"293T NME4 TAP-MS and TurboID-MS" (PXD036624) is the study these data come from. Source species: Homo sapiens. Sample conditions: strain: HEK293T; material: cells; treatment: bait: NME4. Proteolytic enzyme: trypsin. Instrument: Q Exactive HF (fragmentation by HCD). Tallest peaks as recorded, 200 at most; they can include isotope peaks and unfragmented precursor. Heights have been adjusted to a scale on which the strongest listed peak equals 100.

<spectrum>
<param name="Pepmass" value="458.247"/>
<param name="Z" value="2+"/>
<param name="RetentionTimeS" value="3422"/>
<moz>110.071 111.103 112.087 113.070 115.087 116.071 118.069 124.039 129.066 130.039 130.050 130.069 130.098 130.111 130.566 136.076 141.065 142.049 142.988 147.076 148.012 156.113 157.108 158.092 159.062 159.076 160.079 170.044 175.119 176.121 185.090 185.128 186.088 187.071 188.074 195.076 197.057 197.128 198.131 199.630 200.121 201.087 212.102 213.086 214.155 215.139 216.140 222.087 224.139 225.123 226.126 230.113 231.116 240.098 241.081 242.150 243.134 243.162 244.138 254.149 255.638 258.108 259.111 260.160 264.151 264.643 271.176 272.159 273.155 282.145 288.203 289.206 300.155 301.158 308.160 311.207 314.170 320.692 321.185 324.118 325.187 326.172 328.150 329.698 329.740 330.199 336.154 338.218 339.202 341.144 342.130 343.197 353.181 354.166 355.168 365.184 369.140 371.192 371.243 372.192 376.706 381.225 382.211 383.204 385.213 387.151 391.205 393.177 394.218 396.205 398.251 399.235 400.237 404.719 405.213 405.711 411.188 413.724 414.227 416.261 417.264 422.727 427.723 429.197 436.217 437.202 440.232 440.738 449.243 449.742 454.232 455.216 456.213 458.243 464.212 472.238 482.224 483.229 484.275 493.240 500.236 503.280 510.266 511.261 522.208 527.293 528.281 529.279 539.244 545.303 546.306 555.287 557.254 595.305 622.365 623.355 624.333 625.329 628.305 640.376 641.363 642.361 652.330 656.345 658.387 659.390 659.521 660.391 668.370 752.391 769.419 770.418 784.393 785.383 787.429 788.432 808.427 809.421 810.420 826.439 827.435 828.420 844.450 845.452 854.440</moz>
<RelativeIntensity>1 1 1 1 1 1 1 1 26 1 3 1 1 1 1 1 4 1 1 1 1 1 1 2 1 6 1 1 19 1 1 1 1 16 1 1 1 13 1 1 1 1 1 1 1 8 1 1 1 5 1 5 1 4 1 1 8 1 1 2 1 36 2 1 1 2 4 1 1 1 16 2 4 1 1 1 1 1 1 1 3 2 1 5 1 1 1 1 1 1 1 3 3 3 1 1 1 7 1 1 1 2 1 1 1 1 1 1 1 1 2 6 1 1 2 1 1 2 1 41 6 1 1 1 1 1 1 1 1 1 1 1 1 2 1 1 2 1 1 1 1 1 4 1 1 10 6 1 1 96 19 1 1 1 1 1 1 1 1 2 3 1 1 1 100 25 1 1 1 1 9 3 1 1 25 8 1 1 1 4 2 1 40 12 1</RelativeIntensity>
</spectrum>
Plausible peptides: {"QELQELR": "leaning"}
Precursor neutral mass: 914.479 Da
Interpreted peaks: 658.387 (y5), 545.303 (y4), 258.108 (b2), 787.429 (y6), 659.390 (y5 isotope), 175.119 (y1), 546.306 (y4 isotope), 288.203 (y2), 527.293 (y4-18), 769.419 (y6-18), 243.134 (internal EL), 215.139 (internal EL-28), 788.432 (y6 isotope), 371.192 (b3), 528.281 (y4-17), 399.235 (y3-18), 329.698 (y5^2), 230.113 (a2), 225.123 (internal EL-18), 240.098 (b2-18), 271.176 (y2-17), 770.418 (y6-18 isotope), 343.197 (a3), 641.363 (y5-17), 353.181 (b3-18), 354.166 (b3-17), 259.111 (b2 isotope), 289.206 (y2 isotope), 482.224 (b4-17), 640.376 (y5-18), 158.092 (y1-17), 264.643 (y4-17^2), 449.243 (precursor-18^2), 330.199 (y5^2 isotope), 242.150 (internal LQ), 500.236 (internal ELQE), 400.237 (y3-18 isotope), 372.192 (b3 isotope), 320.692 (y5-18^2), 176.121 (y1 isotope), 484.275 (internal LQEL), 642.361 (y5-17 isotope), 449.742 (precursor-18^2 isotope), 273.155 (y4^2), 231.116 (a2 isotope), 355.168 (b3-17 isotope), 321.185 (y5-17^2), 244.138 (internal EL isotope), 385.213 (y6-18^2), 157.108 (y1-18), 216.140 (internal EL-28 isotope), 241.081 (b2-17), 226.126 (internal EL-18 isotope), 483.229 (b4-17 isotope), 660.391 (y5 2nd isotope), 112.087 (imm R-17), 264.151 (y4-18^2), 214.155 (internal LQ-28), 394.218 (y6^2)